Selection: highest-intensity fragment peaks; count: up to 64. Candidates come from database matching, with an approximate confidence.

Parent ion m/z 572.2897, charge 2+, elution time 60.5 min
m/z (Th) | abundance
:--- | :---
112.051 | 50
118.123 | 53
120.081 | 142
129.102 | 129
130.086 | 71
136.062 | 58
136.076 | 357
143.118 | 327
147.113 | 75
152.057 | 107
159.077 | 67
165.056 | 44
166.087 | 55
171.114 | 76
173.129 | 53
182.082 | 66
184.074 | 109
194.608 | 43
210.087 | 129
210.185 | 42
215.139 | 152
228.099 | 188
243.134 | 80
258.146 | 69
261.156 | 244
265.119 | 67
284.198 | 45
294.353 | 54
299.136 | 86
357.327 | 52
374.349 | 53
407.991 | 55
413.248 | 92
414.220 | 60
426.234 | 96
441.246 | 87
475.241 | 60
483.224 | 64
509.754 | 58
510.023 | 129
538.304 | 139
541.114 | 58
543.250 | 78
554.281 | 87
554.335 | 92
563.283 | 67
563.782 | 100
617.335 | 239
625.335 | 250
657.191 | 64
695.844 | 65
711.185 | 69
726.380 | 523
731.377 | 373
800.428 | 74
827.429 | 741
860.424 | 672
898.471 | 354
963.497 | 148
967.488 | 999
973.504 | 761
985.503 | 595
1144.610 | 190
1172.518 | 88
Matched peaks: [(147.11, "y1 +K"), (441.25, "y3 +FF"), (538.30, "y4 +P"), (625.34, "y5 +S"), (726.38, "y6 +T"), (827.43, "y7 +T"), (414.22, "y7 2+"), (898.47, "y8 +A"), (985.50, "y9 +S"), (159.08, "b2 +AS"), (129.10, "y1-H2O"), (130.09, "y1-NH3"), (967.49, "y9-H2O"), (228.10, "b3-H2O"), (299.14, "b4-H2O"), (563.28, "precursor-H2O 2+"), (563.78, "precursor-NH3 2+"), (120.08, "Imm-F")]
Interpretation: ASSATTSPFFK
Certainty: 99%
PTMs: none
Elemental formula: C52H78N12O17
Monoisotopic mass: 1142.5608 Da
Precursor error: +3.5 ppm
Protein's organism: Homo sapiens

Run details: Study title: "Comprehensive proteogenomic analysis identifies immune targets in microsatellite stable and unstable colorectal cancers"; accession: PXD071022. Sample from Homo sapiens. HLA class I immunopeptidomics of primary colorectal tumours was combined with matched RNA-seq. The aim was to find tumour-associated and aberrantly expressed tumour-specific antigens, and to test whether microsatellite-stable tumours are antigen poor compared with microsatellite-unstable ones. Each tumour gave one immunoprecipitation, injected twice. Sample conditions: material: primary tumor tissue (colon); clinical group: gastrointestinal stromal tumor; extract: HLA class I peptides (W6/32 immunoprecipitation). Sample preparation did not include digestion with a protease. The data come from Orbitrap Ascend.